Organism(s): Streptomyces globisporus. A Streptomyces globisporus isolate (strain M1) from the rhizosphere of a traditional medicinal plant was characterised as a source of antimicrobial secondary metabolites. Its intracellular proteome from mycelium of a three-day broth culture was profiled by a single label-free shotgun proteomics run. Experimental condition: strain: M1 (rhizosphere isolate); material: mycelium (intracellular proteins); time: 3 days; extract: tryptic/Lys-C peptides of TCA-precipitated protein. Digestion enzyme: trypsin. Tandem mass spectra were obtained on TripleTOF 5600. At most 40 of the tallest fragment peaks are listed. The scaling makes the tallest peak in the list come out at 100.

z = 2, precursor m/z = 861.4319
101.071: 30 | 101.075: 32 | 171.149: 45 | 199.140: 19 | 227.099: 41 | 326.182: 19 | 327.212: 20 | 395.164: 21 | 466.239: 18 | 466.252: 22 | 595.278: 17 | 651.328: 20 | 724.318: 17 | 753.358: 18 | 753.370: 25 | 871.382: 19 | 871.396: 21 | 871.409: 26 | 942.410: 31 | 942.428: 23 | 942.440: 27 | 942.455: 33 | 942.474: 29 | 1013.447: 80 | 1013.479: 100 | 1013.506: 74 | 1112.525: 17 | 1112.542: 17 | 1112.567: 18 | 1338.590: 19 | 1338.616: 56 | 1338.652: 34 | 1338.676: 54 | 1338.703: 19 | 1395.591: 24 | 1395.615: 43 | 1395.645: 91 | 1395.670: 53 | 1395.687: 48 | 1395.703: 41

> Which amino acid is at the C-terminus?
Arginine (R).

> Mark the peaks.
466.239: y4, 595.278: y5 +E, 724.318: y6 +E, 871.396: y7 +F, 942.428: y8 +A, 1013.479: y9 +A, 1112.542: y10 +V, 1338.616: y12 +PE, 1395.645: y13 +G, 753.358: y14-H2O²⁺, 171.149: a2, 101.071: imm(Q)

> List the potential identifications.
{"VVQGPEVAAFEEGFSR": "99%"}

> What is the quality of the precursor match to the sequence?
The m/z should be 861.4283 in theory, so the error is +4.2 ppm.